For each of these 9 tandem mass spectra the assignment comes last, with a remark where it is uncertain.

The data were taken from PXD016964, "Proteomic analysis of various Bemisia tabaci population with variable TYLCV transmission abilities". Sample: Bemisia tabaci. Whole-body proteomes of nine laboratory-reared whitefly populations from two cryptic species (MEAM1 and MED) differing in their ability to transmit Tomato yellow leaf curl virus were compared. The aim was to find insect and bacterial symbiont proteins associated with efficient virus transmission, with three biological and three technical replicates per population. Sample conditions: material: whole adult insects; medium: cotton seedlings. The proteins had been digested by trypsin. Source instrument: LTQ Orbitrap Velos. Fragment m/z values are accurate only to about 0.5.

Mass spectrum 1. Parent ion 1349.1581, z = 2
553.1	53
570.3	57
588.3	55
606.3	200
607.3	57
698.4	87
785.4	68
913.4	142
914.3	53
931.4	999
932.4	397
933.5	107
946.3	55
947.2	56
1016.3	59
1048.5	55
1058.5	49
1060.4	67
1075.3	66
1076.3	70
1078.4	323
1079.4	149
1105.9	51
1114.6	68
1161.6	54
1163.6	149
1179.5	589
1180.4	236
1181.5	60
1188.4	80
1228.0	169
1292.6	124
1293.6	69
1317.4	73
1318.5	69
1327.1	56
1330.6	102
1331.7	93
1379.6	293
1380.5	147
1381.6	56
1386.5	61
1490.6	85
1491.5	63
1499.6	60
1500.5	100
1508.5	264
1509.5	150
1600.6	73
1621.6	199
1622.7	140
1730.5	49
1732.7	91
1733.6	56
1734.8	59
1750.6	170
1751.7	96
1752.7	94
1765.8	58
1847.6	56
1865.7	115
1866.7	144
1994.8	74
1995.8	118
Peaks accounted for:
| m/z | ion |
|---|---|
| 606.3 | y5+ |
| 931.4 | y8+ +PLD |
| 1078.4 | y9+ +F |
| 1179.5 | y10+ +T |
| 1292.6 | y11+ +I |
| 1379.6 | y12+ +S |
| 1508.5 | y13+ +E |
| 1621.6 | y14+ +I |
| 1750.6 | y15+ +E |
| 1865.7 | y16+ +D |
| 1994.8 | y17+ +E |
| 1048.5 | y18++ +T |
| 1163.6 | y20++ +VM |
| 1228.0 | y21++ +E |
| 946.3 | b8+ |
| 1075.3 | b9+ +E |
| 1188.4 | b10+ +I |
| 1317.4 | b11+ +E |
| 1765.8 | b15+ |
| 588.3 | y5-H2O+ |
| 913.4 | y8-H2O+ |
| 1060.4 | y9-H2O+ |
| 1161.6 | y10-H2O+ |
| 1490.6 | y13-H2O+ |
| 1732.7 | y15-H2O+ |
| 1847.6 | y16-H2O+ |
| 1386.5 | b12-H2O+ |
| 1499.6 | b13-H2O+ |
| 1500.5 | b13-NH3+ |
| 1600.6 | b14-H2O+ |
| 607.3 | y5+ 13C |
| 932.4 | y8+ 13C |
| 1079.4 | y9+ 13C |
| 1180.4 | y10+ 13C |
| 1293.6 | y11+ 13C |
| 1318.5 | b11+ 13C |
| 1380.5 | y12+ 13C |
| 1491.5 | y13-H2O+ 13C |
| 1509.5 | y13+ 13C |
| 1622.7 | y14+ 13C |
| 1751.7 | y15+ 13C |
| 1866.7 | y16+ 13C |
Suggested sequence: IQEVMTEDEIESITFPLDKDESK at M+1
Chance of being right: 0.99
Competing matches: nothing close
PTMs: none
Theoretical neutral mass: 2695.2786 Da

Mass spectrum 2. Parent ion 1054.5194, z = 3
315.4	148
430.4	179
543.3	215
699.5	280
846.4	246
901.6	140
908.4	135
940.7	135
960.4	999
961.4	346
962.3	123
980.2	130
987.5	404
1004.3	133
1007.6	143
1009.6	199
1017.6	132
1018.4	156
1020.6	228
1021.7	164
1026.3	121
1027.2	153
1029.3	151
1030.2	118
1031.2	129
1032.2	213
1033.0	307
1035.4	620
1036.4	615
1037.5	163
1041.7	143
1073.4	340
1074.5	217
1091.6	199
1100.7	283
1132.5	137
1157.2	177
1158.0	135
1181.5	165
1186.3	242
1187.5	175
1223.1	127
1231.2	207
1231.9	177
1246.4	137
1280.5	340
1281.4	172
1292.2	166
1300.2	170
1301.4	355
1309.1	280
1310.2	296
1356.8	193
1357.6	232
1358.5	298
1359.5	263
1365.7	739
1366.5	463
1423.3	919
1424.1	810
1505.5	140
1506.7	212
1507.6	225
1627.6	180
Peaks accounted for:
| m/z | ion |
|---|---|
| 543.3 | y5+ |
| 699.5 | y7+ +GV |
| 960.4 | y9+ +NM[Oxidation] |
| 1073.4 | y10+ +I |
| 1186.3 | y11+ +L |
| 1301.4 | y12+ +D |
| 1358.5 | y13+ +G |
| 1505.5 | y14+ +F |
| 940.7 | y18++ |
| 1157.2 | y22++ |
| 1181.5 | b11+ |
| 1280.5 | b12+ +V |
| 901.6 | b17++ |
| 987.5 | b19++ +GD |
| 1100.7 | b21++ +LI |
| 1231.2 | b23++ +NM[Oxidation] |
| 1309.1 | b25++ +GV |
| 1365.7 | b26++ +L |
| 1423.3 | b27++ +D |
| 1091.6 | b21-H2O++ |
| 1300.2 | b25-H2O++ |
| 846.4 | y8+ or y16++ |
| 1035.4 | b20-H2O++ or b20-NH3++ |
| 1507.6 | b29++ or b15-H2O+ |
| 961.4 | y9+ 13C |
| 1074.5 | y10+ 13C |
| 1187.5 | y11+ 13C |
| 1281.4 | b12+ 13C |
| 1359.5 | y13+ 13C |
Suggested sequence: VKEGVGNYGYNVSTGEFGDLINM[Oxidation]GVLDPAK at M+2
Chance of being right: 0.90
Competing matches: nothing close
PTMs: oxidation on M23
Theoretical neutral mass: 3158.5230 Da
Protein's organism: Bemisia tabaci

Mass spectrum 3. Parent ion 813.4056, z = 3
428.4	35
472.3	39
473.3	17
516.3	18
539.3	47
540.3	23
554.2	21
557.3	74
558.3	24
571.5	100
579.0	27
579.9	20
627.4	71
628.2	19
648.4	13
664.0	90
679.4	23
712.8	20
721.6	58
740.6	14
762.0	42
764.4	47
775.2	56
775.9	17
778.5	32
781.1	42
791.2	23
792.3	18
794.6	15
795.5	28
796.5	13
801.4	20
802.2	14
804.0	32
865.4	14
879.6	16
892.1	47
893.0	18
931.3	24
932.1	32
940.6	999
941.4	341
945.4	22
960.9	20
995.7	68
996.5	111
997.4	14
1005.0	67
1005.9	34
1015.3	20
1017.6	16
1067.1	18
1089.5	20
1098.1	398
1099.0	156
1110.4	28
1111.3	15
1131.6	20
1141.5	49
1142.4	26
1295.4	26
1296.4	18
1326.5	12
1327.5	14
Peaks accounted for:
| m/z | ion |
|---|---|
| 679.4 | y5+ |
| 945.4 | y7+ +EH |
| 571.5 | y9++ +PV |
| 664.0 | y12++ +GGA |
| 721.6 | y13++ +D |
| 892.1 | y16++ +PED |
| 940.6 | y17++ +P |
| 1005.0 | y18++ +E |
| 1098.1 | y19++ +W |
| 428.4 | b3+ +LKW |
| 557.3 | b4+ +E |
| 995.7 | b8+ |
| 539.3 | b4-H2O+ |
| 558.3 | b4+ 13C |
Suggested sequence: LKWEPPEDDGGAPVEHYIVER at M+2
Chance of being right: 0.99
Competing matches: nothing close
PTMs: none
Theoretical neutral mass: 2435.1757 Da
Protein's organism: Bemisia tabaci

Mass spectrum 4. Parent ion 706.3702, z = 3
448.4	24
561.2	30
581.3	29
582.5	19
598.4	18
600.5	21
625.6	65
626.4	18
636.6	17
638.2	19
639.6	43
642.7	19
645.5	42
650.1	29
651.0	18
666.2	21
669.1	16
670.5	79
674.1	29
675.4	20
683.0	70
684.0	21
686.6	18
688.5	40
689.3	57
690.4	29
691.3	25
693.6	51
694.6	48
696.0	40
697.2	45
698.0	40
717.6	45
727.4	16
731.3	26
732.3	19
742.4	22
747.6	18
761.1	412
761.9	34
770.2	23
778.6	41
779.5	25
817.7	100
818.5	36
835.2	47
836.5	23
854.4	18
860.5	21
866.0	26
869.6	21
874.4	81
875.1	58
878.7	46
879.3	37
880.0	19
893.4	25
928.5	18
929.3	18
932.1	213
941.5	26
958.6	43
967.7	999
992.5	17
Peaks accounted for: no ion series assigned
Suggested sequence: IFNVDTHIGMAVSGLISDAR at M+1
Chance of being right: 0.50
Competing matches: nothing close

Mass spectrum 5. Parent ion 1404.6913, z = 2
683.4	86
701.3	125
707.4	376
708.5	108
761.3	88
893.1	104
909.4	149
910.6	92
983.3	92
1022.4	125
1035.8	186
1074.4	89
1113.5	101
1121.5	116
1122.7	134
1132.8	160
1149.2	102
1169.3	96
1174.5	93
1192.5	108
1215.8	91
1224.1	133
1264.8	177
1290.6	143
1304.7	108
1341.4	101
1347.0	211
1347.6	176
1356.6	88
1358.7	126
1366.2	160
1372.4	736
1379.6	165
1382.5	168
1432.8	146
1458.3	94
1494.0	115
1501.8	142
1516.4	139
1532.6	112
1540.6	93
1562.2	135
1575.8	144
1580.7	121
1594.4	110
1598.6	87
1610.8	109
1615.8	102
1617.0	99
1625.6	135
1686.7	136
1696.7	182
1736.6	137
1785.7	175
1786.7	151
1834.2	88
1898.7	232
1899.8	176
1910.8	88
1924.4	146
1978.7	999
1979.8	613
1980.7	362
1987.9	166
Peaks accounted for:
| m/z | ion |
|---|---|
| 707.4 | y7+ |
| 1022.4 | y10+ +LSD |
| 1121.5 | y11+ +V |
| 1192.5 | y12+ +A |
| 1978.7 | y19+ |
| 1132.8 | y22++ +GTK |
| 701.3 | b6+ |
| 983.3 | b9+ +KPG |
| 1686.7 | b15+ |
| 1785.7 | b16+ +V |
| 1898.7 | b17+ +L |
| 1174.5 | y12-H2O+ |
| 1379.6 | b12-H2O+ |
| 1598.6 | b14-NH3+ |
| 909.4 | y9+ or b8-NH3+ |
| 708.5 | y7+ 13C |
| 1786.7 | b16+ 13C |
| 1899.8 | b17+ 13C |
| 1979.8 | y19+ 13C |
Suggested sequence: DIWQGTKPGEWVSMAVLSDGSYGVPK at M+1
Chance of being right: 0.90
Competing matches: nothing close
PTMs: none
Theoretical neutral mass: 2806.3636 Da
Protein's organism: Bemisia tabaci

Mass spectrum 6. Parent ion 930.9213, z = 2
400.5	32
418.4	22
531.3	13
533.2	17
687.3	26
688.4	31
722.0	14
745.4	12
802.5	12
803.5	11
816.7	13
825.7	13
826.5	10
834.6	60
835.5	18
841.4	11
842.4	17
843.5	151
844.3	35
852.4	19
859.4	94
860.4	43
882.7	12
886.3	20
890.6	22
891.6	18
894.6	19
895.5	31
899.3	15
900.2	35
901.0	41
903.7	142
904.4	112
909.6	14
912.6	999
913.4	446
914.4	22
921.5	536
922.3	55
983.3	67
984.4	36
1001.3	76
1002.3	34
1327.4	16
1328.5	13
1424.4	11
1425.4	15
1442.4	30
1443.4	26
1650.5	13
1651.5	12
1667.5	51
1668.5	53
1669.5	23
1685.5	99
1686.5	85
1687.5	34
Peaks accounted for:
| m/z | ion |
|---|---|
| 1001.3 | y9+ |
| 687.3 | b5+ |
| 859.4 | b7+ +GD |
| 1442.4 | b13+ |
| 1685.5 | b15+ +QD |
| 983.3 | y9-H2O+ |
| 1667.5 | b15-H2O+ |
| 843.5 | b15++ or y15-H2O++ |
| 921.5 | precursor-H2O++ |
| 860.4 | b7+ 13C |
| 1002.3 | y9+ 13C |
| 1686.5 | b15+ 13C |
Suggested sequence: RPYNRGDGQPGEDQDR at M+1
Chance of being right: 0.90
Competing matches: nothing close
PTMs: none
Theoretical neutral mass: 1858.8306 Da
Protein's organism: Bemisia tabaci

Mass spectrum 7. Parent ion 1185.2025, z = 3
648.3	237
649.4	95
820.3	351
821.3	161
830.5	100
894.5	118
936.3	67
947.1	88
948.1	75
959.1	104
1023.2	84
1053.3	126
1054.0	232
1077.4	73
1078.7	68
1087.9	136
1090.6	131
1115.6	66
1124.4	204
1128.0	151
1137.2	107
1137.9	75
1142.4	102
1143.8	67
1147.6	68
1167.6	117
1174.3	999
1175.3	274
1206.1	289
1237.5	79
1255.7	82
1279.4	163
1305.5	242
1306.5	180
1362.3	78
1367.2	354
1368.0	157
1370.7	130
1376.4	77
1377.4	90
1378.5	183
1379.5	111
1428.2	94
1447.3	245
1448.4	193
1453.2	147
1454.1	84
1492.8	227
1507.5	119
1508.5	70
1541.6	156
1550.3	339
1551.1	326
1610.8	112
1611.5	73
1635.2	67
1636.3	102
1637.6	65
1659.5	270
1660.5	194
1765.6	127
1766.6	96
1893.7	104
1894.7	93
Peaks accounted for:
| m/z | ion |
|---|---|
| 648.3 | y6+ |
| 820.3 | y8+ +GD |
| 1077.4 | y11+ +AAD |
| 1174.3 | y12+ +P |
| 1305.5 | y13+ +M |
| 1376.4 | y14+ +A |
| 1447.3 | y15+ +A |
| 1659.5 | y17+ +PD |
| 830.5 | y17++ |
| 894.5 | y18++ +K |
| 959.1 | y19++ +E |
| 1023.2 | y20++ +E |
| 1087.9 | y21++ +E |
| 1137.2 | y22++ +V |
| 1206.1 | y23++ +H |
| 1255.7 | y24++ +V |
| 1370.7 | y26++ +ET |
| 1428.2 | y27++ +D |
| 1492.8 | y28++ +E |
| 1550.3 | y29++ +D |
| 1635.2 | y31++ +GI |
| 1090.6 | y31+++ |
| 1142.4 | b11+ |
| 1279.4 | b12+ +H |
| 1378.5 | b13+ +V |
| 1507.5 | b14+ +E |
| 1765.6 | b16+ +EE |
| 1893.7 | b17+ +K |
| 1053.3 | b19++ +PD |
| 1367.2 | b26++ |
| 1453.2 | b28++ +GD |
| 1610.8 | b31++ +AED |
| 1078.7 | y21-H2O++ |
| 1115.6 | b21-H2O++ |
| 1124.4 | b21++ or b11-H2O+ |
| 649.4 | y6+ 13C |
| 821.3 | y8+ 13C |
| 1175.3 | y12+ 13C |
| 1306.5 | y13+ 13C |
| 1379.5 | b13+ 13C |
| 1448.4 | y15+ 13C |
| 1508.5 | b14+ 13C |
| 1660.5 | y17+ 13C |
| 1766.6 | b16+ 13C |
| 1894.7 | b17+ 13C |
Suggested sequence: LGLGIDEDETVHVEEEKPDAAMPAADGDAEDASR at M+1
Chance of being right: 0.99
Competing matches: nothing close
PTMs: none
Theoretical neutral mass: 3551.5846 Da

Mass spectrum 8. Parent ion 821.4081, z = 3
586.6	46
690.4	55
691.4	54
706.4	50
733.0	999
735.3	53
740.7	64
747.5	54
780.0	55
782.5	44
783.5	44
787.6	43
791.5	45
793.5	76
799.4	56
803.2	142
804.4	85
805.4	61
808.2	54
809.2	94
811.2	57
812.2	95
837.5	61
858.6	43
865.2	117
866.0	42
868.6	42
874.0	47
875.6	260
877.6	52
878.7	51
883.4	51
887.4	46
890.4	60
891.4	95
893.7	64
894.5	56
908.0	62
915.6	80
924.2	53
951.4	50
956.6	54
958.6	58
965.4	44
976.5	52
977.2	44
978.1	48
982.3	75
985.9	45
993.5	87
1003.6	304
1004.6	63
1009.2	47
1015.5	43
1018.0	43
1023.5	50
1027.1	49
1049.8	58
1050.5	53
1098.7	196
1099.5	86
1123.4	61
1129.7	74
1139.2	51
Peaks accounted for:
| m/z | ion |
|---|---|
| 875.6 | y7+ |
| 1003.6 | y8+ +K |
| 1098.7 | y9-H2O+ |
| 1004.6 | y8+ 13C |
| 1099.5 | y9-H2O+ 13C |
Suggested sequence: PQPYPLSADQTFLKPSSNEWR at M+1
Chance of being right: 0.15
Competing matches: GDYSQALKDAFLEFDATLITDK at M+1 0.15

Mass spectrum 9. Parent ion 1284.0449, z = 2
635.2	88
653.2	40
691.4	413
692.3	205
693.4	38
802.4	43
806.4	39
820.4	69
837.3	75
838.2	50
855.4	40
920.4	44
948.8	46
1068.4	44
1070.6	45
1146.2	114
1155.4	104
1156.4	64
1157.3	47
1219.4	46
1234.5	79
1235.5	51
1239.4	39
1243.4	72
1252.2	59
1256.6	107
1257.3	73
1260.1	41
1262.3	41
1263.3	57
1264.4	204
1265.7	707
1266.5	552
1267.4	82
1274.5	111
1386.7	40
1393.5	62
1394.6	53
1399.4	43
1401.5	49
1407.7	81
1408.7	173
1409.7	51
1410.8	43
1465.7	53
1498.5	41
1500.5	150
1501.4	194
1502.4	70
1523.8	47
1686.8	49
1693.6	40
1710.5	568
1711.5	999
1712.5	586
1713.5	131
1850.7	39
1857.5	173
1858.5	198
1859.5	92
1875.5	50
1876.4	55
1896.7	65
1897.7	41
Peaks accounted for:
| m/z | ion |
|---|---|
| 691.4 | y7+ |
| 806.4 | y8+ +D |
| 1070.6 | y10+ +C[Trioxidation]L |
| 1401.5 | y13+ +DES |
| 855.4 | b8+ |
| 653.2 | b6-NH3+ |
| 837.3 | b8-H2O+ |
| 1264.4 | b12-NH3+ |
| 1393.5 | b13-NH3+ |
| 692.3 | y7+ 13C |
| 1394.6 | b13-NH3+ 13C |
Suggested sequence: QFC[Methylthio]SGTGKPITDESC[Trioxidation]LDMASGGLR
Chance of being right: 0.40
Competing matches: nothing close